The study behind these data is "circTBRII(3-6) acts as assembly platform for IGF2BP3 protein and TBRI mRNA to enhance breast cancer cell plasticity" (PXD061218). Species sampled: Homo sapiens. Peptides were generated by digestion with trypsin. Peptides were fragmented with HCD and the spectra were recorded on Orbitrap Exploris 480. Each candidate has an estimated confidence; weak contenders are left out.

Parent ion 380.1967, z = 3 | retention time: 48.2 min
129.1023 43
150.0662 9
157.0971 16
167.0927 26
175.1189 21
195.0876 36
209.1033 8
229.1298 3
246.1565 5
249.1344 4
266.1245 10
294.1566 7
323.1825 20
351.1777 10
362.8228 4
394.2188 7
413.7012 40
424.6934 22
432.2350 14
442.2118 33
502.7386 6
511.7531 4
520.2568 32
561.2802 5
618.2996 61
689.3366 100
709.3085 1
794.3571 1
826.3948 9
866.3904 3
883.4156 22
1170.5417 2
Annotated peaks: 175.1189: y1 | 246.1565: y2 | 432.2350: y3 | 561.2802: y4 | 618.2996: y5 | 689.3366: y6 | 826.3948: y7 | 413.7012: y7 2+ | 883.4156: y8 | 442.2118: y8 2+ | 520.2568: y10 2+ | 157.0971: b2 | 229.1298: y2-NH3 | 866.3904: y8-NH3 | 129.1023: a2 | 167.0927: internal GH-CO | 195.0876: internal GH | 209.1033: internal HA | 266.1245: internal GHA | 294.1566: internal VGH | 351.1777: internal GVGH
Possible identities: {"VGVGHAGEWAR": "99%"}
PTMs: none
Chemical formula: C50H75N17O14
Mass error: +0.3 ppm
Share of listed intensity explained: 86%
Protein: DNA-3-methyladenine glycosylase (MPG, P29372)
Protein's organism: Homo sapiens
Observed mass: 1137.568 Da
Order not shown by the fragments: none